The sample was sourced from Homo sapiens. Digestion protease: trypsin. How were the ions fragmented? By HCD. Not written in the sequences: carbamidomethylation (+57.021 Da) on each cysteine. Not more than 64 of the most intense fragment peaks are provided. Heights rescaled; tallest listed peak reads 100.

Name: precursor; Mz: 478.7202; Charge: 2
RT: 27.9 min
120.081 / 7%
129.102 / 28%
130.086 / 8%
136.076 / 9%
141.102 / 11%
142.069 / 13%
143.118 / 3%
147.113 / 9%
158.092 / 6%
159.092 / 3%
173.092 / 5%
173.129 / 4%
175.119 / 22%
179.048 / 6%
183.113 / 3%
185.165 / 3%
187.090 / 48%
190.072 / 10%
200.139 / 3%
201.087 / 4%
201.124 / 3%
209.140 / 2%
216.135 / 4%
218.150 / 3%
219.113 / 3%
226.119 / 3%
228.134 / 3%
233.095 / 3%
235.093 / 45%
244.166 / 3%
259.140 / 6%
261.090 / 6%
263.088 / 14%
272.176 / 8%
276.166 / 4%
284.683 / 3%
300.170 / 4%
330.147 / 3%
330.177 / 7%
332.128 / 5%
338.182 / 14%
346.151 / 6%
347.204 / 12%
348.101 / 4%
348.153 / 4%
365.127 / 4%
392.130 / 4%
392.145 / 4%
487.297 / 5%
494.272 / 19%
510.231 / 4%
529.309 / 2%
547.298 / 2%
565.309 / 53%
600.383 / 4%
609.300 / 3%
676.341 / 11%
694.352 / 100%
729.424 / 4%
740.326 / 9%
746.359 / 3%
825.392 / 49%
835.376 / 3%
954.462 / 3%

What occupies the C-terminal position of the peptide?
Arginine (R)

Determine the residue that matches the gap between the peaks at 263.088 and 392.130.
The spacing comes out at 129.042. That corresponds to glutamate (E), residue mass 129.043.

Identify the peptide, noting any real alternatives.
1) MMEAFATR, 99%

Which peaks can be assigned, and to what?
175.119  y1
276.166  y2
347.204  y3
494.272  y4
565.309  y5
694.352  y6
825.392  y7
263.088  b2
392.130  b3
158.092  y1-NH3
259.140  y2-NH3
330.177  y3-NH3
547.298  y5-H2O
676.341  y6-H2O
235.093  a2
173.092  int(AT)
201.087  int(EA)
219.113  int(AF)
233.095  int(ME-CO)
261.090  int(ME)
330.147  int(EAF-H2O)
332.128  int(MEA)
348.153  int(EAF)
120.081  imm F

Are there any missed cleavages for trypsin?
No site was missed.

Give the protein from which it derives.
Cytohesin-4 (CYTH4, Q9UIA0), residues 163 to 170.